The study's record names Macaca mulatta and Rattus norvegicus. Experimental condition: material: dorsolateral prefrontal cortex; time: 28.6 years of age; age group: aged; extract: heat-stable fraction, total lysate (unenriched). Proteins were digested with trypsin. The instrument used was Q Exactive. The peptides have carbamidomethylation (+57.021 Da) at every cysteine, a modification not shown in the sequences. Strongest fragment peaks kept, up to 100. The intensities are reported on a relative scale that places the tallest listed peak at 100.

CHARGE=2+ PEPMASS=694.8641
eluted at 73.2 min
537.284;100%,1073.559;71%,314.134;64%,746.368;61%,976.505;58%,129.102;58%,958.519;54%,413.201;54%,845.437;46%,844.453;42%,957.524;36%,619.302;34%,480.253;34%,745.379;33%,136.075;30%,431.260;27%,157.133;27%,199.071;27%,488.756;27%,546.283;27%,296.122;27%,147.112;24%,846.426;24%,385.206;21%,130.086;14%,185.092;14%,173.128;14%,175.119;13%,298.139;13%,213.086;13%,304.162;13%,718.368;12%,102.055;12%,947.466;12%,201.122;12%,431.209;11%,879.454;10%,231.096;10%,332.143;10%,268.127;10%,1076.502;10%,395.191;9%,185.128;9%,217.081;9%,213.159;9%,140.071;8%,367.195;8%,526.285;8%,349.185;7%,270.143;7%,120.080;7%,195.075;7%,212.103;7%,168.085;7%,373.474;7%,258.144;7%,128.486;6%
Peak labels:
ion	m/z
y1	147.112
y4	431.260
y5	546.283
y7	746.368
y8	845.437
y9	958.519
b2	231.096
b3	332.143
b4	431.209
y1-H2O	129.102
y1-NH3	130.086
b2-H2O	213.086
b3-H2O	314.134
b4-H2O	413.201
b5-H2O	526.285
a1	102.055
Possible sequences:
#1 ETTVLVAQ[+0.9840]DGNIK, probable, 95%
Modified residues: deamidation on Q8
Elemental formula: C59H101N15O23
Bonds covered: 8 of 12
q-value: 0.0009
Source protein: Versican core protein (Fragments) (Vcan, Q9ERB4)
Protein positions: 80-92
Measured neutral mass: 1387.714 Da